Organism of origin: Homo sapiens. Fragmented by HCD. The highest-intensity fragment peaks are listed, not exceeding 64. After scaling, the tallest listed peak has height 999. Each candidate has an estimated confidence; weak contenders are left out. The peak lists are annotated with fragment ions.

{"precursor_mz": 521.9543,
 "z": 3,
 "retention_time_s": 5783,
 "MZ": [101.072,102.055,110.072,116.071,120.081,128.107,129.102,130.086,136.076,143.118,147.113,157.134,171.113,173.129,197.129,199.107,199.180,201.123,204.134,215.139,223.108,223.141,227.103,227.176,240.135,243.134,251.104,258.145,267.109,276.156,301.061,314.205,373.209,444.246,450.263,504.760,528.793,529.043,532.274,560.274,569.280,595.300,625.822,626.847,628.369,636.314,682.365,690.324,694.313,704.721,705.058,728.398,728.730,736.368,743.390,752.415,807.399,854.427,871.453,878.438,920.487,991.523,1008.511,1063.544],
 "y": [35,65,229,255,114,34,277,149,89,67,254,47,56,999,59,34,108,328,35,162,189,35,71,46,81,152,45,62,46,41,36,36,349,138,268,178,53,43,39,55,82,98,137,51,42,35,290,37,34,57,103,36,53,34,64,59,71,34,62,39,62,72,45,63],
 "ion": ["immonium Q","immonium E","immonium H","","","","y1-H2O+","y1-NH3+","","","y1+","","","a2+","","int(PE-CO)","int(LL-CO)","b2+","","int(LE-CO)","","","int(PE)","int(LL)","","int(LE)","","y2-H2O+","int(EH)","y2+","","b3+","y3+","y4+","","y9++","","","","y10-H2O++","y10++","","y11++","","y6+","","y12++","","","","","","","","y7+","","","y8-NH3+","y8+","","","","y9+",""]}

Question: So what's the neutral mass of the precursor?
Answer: The neutral mass is 1562.841 Da, from (m/z − 1.00728) × 3.

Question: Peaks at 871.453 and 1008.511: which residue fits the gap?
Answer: The peaks are 137.058 apart, matching histidine (H) with residue mass 137.059.

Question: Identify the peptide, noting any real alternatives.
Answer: SLLLEHQDAIAPEK [90%]

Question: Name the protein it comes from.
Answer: Ras GTPase-activating-like protein IQGAP2 (IQGAP2, Q13576), residues 1220 to 1233.

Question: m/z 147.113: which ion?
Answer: Peak at m/z 147.113, assigned y1+: the last residue (K), charge 1+.

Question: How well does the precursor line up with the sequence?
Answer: The calculated value is m/z 521.9508, and the resulting error is +6.8 ppm.